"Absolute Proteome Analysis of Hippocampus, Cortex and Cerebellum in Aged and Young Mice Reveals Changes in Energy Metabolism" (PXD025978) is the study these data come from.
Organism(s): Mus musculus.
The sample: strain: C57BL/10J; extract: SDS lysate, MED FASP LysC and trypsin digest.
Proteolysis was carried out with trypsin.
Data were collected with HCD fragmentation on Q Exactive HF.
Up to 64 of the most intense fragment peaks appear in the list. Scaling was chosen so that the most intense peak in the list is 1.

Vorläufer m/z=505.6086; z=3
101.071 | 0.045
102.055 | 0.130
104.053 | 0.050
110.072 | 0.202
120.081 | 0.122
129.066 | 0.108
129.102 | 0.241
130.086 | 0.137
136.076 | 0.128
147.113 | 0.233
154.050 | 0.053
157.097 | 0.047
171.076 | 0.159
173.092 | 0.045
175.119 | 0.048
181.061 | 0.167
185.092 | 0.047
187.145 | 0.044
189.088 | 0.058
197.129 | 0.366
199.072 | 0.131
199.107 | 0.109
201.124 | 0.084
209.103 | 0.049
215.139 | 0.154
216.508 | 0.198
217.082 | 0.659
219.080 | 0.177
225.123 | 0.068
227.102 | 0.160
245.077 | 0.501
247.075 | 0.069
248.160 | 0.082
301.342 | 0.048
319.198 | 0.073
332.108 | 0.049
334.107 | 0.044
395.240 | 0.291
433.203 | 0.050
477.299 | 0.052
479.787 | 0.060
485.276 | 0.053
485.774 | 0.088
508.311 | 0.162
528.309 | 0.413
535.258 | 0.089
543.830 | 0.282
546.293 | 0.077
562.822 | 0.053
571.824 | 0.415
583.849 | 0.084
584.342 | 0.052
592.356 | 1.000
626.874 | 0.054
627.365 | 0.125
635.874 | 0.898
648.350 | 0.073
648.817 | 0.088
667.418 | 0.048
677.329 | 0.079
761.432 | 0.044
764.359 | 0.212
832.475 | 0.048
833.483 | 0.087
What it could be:
1. DESPASWRLGLRK	fairly confident, 90%
Chemical formula: C66H107N21O20
Calculated mass: 1513.8001 Da
Intensity explained: 49%
Bond coverage: 5 of 12
Protein match: Protein phosphatase 1 regulatory subunit 12A (Ppp1r12a, Q9DBR7)
Location: 430-442
Protein's organism: Mus musculus
Measured neutral mass: 1513.804 Da
Annotated peaks:
y1 147.113
y8++ 508.311
y9++ 543.830
y10++ 592.356
y10+++ 395.240
y11++ 635.874
b2 245.077
b3 332.108
y1-H2O 129.102
y1-NH3 130.086
y10-NH3++ 583.849
y11-NH3++ 627.365
a2 217.082
internal SP-CO 157.097
internal SP 185.092
imm E 102.055